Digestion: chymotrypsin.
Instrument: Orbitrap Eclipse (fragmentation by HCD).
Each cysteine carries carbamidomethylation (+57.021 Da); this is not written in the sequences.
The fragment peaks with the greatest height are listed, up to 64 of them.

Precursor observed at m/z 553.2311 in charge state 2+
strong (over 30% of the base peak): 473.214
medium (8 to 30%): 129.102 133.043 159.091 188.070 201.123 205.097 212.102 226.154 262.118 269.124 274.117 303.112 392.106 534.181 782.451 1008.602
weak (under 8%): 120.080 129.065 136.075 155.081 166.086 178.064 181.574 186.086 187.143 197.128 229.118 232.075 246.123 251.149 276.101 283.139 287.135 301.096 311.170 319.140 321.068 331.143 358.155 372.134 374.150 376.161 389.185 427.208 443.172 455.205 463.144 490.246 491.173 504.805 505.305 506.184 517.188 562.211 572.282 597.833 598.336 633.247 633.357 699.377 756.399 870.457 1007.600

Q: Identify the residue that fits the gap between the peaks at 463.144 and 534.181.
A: The match is alanine (A): gap 71.037, residue mass 71.037.

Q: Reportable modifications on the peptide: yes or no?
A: No reportable modification.

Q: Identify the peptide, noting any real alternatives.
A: AACCAVPGGGW
Assignment confidence: almost certain, 99%
Could also be: none in contention

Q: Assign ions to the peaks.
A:
ion	m/z
Imm-C(cam)	133.04
Imm-W	159.09
y1	205.10
internal PGG	212.10
y2	262.12
internal PGGG	269.12
b3	303.11
internal VPGG	311.17
y3	319.14
internal CAV	331.14
y4	376.16
internal ACC	392.11
b4	463.14
y5	473.21
internal CCAV	491.17
a5	506.18
b5	534.18
y6	572.28
b6	633.25

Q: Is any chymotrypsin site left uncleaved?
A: None present.

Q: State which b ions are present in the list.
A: b3, b4, b5 and b6.

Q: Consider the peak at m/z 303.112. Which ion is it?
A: m/z 303.112 is assigned as b3, that is, the first 3 residues (AAC), charge 1+.